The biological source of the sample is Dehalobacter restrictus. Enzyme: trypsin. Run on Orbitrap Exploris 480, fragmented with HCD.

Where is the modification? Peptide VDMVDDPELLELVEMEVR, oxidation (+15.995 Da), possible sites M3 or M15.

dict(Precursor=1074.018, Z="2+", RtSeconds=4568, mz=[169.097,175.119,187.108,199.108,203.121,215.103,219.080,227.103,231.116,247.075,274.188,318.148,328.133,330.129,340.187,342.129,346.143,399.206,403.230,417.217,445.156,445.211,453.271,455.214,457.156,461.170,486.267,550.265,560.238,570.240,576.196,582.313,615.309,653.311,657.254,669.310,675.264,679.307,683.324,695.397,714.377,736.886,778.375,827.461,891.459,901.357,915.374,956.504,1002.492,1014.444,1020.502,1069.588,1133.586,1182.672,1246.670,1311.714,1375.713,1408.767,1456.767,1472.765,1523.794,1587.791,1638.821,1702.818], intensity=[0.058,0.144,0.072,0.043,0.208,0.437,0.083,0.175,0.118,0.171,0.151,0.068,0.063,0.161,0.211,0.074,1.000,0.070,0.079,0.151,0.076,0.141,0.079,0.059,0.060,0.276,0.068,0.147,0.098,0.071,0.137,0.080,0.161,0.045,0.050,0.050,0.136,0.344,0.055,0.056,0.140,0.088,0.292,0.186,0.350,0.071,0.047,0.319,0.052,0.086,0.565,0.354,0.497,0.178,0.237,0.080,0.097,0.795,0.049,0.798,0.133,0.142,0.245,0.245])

M15, not M3, is consistent with b3+ at 346.143, y8+ at 1020.502 and y12+ at 1472.765. The site is M15: VDMVDDPELLELVEM(ox)EVR.

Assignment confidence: 0.99
Assigned peaks: {"y1+": 175.119, "y2+": 274.188, "y3+": 403.230, "y4+": 550.265, "y5+": 679.307, "y6+": 778.375, "y7+": 891.459, "y8+": 1020.502, "y9+": 1133.586, "y10+": 1246.670, "y11+": 1375.713, "y12+": 1472.765, "y12++": 736.886, "y13+": 1587.791, "y14+": 1702.818, "b2+": 215.103, "b3+": 346.143, "b4+": 445.211, "b5+": 560.238, "b6+": 675.264, "b8+": 901.357, "b9+": 1014.444, "y4-CH4SO+": 486.267, "y5-CH4SO+": 615.309, "y6-CH4SO+": 714.377, "y7-CH4SO+": 827.461, "y8-CH4SO+": 956.504, "y8-H2O+": 1002.492, "y9-CH4SO+": 1069.588, "y10-CH4SO+": 1182.672, "y11-CH4SO+": 1311.714, "y12-CH4SO+": 1408.767, "y13-CH4SO+": 1523.794, "y14-CH4SO+": 1638.821, "b3-H2O+": 328.133, "b6-H2O+": 657.254, "a2+": 187.108, "a3+": 318.148, "a4+": 417.217, "PE-CO internal": 199.108, "MV-CO internal": 203.121, "DM-CO internal": 219.080, "PE internal": 227.103, "MV internal": 231.116, "DM internal": 247.075, "VDD internal": 330.129, "PEL internal": 340.187, "DPE internal": 342.129, "PELL internal": 453.271, "DPEL internal": 455.214, "DDPE internal": 457.156, "DMVD internal": 461.170, "PELLE internal": 582.313, "PELLEL internal": 695.397}